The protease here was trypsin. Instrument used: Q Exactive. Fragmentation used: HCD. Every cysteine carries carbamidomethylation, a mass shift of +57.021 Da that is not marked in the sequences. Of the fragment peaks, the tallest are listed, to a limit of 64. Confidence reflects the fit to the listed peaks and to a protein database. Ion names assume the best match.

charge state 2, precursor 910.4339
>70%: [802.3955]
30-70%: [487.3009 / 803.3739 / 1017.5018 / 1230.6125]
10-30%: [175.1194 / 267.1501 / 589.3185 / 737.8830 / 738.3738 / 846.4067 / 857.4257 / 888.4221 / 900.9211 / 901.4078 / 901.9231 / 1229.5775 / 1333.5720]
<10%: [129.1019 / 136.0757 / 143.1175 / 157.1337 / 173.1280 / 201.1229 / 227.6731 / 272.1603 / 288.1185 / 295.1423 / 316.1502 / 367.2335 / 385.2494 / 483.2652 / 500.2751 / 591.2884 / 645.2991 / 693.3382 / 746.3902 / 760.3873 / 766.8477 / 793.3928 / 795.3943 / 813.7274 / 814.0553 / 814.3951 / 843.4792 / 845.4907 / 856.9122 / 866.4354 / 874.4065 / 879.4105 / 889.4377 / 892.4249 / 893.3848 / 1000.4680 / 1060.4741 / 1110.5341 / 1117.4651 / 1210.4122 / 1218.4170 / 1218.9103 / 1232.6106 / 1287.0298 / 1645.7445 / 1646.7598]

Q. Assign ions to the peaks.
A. y1 = 175.1194 | y4 = 487.3009 | y7 = 760.3873 | y8 = 889.4377 | y9 = 1017.5018 | y11 = 1229.5775 | y12^2+ = 693.3382 | y14^2+ = 802.3955 | b3 = 288.1185 | b5 = 591.2884 | b7 = 803.3739 | b9 = 1060.4741 | b12 = 1333.5720 | b14^2+ = 766.8477 | b15 = 1645.7445 | y9-17 = 1000.4680 | y14-18^2+ = 793.3928 | precursor-17^2+ = 901.9231

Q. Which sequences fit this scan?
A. TDAFRPDQESADQALR
Certainty: 99%
Lower-ranked matches: -

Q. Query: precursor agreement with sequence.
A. A theoretical m/z of 910.4321 puts the error at +2.0 ppm.

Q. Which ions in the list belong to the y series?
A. y1, y4, y7, y8, y9, y11, y12 and y14.